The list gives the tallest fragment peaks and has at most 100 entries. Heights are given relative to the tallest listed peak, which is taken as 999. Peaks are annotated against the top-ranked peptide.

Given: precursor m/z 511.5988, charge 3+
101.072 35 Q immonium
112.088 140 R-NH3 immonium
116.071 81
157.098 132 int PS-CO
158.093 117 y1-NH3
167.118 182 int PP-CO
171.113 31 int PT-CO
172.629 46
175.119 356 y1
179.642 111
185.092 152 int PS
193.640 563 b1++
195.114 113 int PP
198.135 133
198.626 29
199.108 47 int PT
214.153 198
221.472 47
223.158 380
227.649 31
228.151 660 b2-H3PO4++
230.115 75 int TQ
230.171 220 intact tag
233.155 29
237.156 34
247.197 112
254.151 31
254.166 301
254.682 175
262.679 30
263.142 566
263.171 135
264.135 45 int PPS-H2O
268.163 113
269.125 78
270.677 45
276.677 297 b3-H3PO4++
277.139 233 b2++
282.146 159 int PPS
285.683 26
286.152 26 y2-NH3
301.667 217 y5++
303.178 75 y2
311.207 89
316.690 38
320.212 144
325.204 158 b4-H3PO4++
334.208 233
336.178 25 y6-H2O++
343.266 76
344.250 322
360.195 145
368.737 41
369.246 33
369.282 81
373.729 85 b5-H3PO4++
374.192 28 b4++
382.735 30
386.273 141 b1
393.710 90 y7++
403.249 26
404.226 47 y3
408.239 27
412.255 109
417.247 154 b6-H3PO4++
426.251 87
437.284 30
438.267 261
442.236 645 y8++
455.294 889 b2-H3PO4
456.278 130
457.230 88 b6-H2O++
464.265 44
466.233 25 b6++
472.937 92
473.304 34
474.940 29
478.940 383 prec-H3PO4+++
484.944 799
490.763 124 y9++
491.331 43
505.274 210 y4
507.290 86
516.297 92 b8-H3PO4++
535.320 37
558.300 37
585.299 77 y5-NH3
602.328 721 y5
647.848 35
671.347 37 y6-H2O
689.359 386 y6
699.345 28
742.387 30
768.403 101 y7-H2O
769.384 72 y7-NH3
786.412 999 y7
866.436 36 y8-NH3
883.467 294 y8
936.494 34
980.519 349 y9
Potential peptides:
1. [+229.1629]-RS[+79.9663]PPPSPTTQR: near certain
Molecular formula: C59[13C]4H107N19[15N]O22P; Mass error: +2.3 ppm; Intensity explained: 63%; From protein: Dynamin-3 (Dnm3, Q8BZ98); Residues: 762-772; Taxon: Mus musculus; Residues whose order the peaks leave open: none

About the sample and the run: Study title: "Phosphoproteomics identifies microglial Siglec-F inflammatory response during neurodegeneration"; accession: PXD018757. Origin (species): Mus musculus. The peptides result from digestion with trypsin. The experiment used HCD for fragmentation.